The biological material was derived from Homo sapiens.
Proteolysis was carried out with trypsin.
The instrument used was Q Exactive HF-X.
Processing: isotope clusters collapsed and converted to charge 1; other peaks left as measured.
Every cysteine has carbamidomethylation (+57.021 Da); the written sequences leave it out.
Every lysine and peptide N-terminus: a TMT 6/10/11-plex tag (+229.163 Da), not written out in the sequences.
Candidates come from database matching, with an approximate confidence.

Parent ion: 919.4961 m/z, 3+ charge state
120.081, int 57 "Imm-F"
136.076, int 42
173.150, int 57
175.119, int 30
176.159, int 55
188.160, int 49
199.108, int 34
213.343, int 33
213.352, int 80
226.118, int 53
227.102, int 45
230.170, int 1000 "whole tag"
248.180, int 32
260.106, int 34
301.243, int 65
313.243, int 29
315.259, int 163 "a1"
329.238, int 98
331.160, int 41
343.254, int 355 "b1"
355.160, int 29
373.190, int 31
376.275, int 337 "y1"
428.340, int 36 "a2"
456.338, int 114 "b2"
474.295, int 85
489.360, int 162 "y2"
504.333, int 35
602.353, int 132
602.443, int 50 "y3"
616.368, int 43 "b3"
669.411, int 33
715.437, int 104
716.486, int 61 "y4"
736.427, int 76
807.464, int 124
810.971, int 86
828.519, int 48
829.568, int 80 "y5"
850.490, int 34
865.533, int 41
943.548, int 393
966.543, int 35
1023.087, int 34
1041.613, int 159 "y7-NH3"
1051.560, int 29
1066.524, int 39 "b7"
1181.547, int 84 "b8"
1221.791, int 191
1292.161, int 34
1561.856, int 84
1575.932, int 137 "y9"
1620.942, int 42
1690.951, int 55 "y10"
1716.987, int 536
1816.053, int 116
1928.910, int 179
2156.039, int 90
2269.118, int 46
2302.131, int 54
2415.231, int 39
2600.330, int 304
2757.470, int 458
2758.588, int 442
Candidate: LICGFMDDCKNDINILK
Reliability: 99%
Theoretical neutral mass: 2755.4680 Da
Intensity explained: 38%
Backbone bonds with an ion: 10 of 16
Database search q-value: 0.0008
Taxon: Homo sapiens